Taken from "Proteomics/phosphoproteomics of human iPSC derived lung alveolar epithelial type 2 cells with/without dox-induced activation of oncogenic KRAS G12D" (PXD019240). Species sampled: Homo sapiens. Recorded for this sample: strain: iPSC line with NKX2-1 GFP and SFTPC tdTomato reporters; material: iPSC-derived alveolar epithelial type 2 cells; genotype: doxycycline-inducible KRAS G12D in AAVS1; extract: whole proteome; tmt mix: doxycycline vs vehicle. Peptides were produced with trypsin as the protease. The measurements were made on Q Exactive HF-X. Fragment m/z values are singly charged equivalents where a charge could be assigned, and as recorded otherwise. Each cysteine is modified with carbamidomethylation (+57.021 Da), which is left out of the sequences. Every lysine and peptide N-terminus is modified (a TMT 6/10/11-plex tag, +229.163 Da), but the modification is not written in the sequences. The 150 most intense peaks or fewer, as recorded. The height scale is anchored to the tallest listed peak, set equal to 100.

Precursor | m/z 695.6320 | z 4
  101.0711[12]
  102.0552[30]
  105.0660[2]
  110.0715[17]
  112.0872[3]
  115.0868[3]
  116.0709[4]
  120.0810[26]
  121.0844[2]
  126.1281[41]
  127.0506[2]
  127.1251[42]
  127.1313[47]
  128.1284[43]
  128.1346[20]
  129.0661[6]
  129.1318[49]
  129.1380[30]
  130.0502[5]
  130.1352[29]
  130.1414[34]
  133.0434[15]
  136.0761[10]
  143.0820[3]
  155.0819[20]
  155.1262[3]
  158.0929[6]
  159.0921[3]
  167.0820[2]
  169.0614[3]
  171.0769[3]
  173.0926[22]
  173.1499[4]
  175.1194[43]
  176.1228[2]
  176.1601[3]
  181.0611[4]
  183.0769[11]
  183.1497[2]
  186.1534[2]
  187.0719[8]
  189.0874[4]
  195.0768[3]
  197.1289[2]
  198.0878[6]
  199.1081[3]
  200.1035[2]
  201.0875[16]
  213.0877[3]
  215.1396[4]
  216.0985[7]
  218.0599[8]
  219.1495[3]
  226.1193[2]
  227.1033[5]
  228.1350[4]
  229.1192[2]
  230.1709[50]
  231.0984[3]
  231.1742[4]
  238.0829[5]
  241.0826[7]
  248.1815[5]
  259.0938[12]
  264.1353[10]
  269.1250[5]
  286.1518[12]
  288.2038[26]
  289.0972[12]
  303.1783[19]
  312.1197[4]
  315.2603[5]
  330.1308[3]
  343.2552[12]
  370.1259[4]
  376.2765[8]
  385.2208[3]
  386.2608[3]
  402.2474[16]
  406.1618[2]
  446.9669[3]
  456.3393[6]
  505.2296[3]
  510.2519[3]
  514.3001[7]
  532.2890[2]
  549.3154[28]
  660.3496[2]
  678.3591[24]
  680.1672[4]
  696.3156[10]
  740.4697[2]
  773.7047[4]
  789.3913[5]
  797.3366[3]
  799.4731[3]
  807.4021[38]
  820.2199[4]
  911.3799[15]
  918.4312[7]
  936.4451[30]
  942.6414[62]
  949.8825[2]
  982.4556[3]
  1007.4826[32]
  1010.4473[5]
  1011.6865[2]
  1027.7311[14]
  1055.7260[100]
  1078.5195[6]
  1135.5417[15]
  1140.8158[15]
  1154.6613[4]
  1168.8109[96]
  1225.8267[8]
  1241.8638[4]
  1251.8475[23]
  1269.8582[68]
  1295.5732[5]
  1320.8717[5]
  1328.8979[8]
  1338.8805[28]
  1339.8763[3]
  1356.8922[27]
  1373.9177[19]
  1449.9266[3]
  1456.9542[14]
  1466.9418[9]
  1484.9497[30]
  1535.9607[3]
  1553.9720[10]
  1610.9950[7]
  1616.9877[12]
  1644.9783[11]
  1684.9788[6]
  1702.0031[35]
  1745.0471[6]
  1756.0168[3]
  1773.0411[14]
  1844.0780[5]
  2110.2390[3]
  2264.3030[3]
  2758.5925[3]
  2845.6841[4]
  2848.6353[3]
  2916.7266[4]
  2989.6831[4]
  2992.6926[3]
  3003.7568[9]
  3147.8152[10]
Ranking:
- LLEKLLTSQCGAAEEEFVQR (confidence 99%)
Cleavages seen: 18 of 19 | Source protein: Small ribosomal subunit protein uS9m (MRPS9, P82933) | Taxon: Homo sapiens
Assigned peaks: Imm-Q 101.0711, Imm-E 102.0552, Imm-R-NH3 112.0872, int(AA-CO) 115.0868, Imm-F 120.0810, Imm-F iso1 121.0844, reporter 126.1281, reporter 127.1251, reporter 127.1313, reporter 128.1284, reporter 128.1346, int(GA) 129.0661, reporter 129.1318, reporter 129.1380, reporter 130.1352, reporter 130.1414, Imm-C(cam) 133.0434, int(AA) 143.0820, y1-NH3 158.0929, int(TS-H2O) 171.0769, int(AE-CO) 173.0926, y1 175.1194, y1 iso1 176.1228, int(AE-H2O) 183.0769, int(TS) 189.0874, int(LT-H2O) 197.1289, int(SQ-H2O) 198.0878, int(GAA) 200.1035, int(AE) 201.0875, int(LT) 215.1396, int(SQ) 216.0985, int(CG) 218.0599, int(VQ) 228.1350, tag ion 230.1709, int(EE-CO) 231.0984, tag ion iso1 231.1742, int(EE-H2O) 241.0826, int(EE) 259.0938, y2-NH3 286.1518, int(QC) 289.0972, y2 303.1783, int(AEE-H2O) 312.1197, a1 315.2603, int(AEE) 330.1308, b1 343.2552, y3-NH3 385.2208, y3 402.2474, int(EEF) 406.1618, b2 456.3393, int(EEFV) 505.2296, y4-NH3 532.2890, y4 549.3154, y5-H2O 660.3496, y5 678.3591, y6-H2O 789.3913, y6 807.4021, y7-H2O 918.4312, y7 936.4451, b4 942.6414, y8 1007.4826, a5 1027.7311, b5 1055.7260, y9 1078.5195, y10 1135.5417, a6 1140.8158, b6 1168.8109, a7 1241.8638, b7-H2O 1251.8475, b7 1269.8582, y11 1295.5732, a8 1328.8979, b8-H2O 1338.8805, b8-H2O iso1 1339.8763, b8 1356.8922, a9 1456.9542, b9-H2O 1466.9418, b9 1484.9497, a10 1616.9877, b10 1644.9783, b11-NH3 1684.9788, b11 1702.0031, a12 1745.0471, b12-NH3 1756.0168, b12 1773.0411, b13 1844.0780